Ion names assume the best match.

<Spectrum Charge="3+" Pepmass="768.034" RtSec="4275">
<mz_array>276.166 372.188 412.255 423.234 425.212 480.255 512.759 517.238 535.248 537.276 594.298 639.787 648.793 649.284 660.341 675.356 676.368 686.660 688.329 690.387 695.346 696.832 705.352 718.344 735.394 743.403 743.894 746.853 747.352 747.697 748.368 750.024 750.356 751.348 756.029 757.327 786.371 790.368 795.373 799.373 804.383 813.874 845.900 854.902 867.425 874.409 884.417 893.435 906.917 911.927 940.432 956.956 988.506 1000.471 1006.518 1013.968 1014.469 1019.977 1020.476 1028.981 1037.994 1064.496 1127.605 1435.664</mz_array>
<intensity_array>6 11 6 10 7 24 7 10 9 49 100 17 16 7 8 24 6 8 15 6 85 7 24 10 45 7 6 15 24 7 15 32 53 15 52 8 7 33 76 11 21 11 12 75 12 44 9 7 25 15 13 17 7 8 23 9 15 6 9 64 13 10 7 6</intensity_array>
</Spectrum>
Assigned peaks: {"y2": 276.166, "b4": 372.188, "y3": 423.234, "y9-H2O++": 425.212, "y4": 480.255, "b5-H2O": 517.238, "b5": 535.248, "y5": 537.276, "y6": 594.298, "y13-H2O++": 639.787, "y13++": 648.793, "b7-NH3": 688.329, "y7": 695.346, "b7": 705.352, "y15-H2O++": 746.853, "y15-NH3++": 747.352, "y8-H2O": 748.368, "y16-H2O++": 790.368, "y16++": 799.373, "y9": 867.425, "b9": 893.435, "y19-H2O++": 956.956, "b10-H2O": 988.506, "y20-H2O++": 1000.471, "b10": 1006.518, "y21-H2O++": 1028.981, "y21++": 1037.994, "b14": 1435.664}
Rank 1: NLGSYGLSTINEGETATGGGFTR
Conf.: 0.99
Calculated monoisotopic mass: 2301.0873 Da
Matched intensity: 49%
Bonds covered: 13 of 22
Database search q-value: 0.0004
Observed mass: 2301.080 Da
Stretches of unproven order: N1-L2, G3-S4, G6-L7, S8-T9, N11-E14, T15-A16, T22-R23

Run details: Proteolysis was carried out with trypsin. Note that the data were acquired on LTQ Orbitrap Velos with CID fragmentation.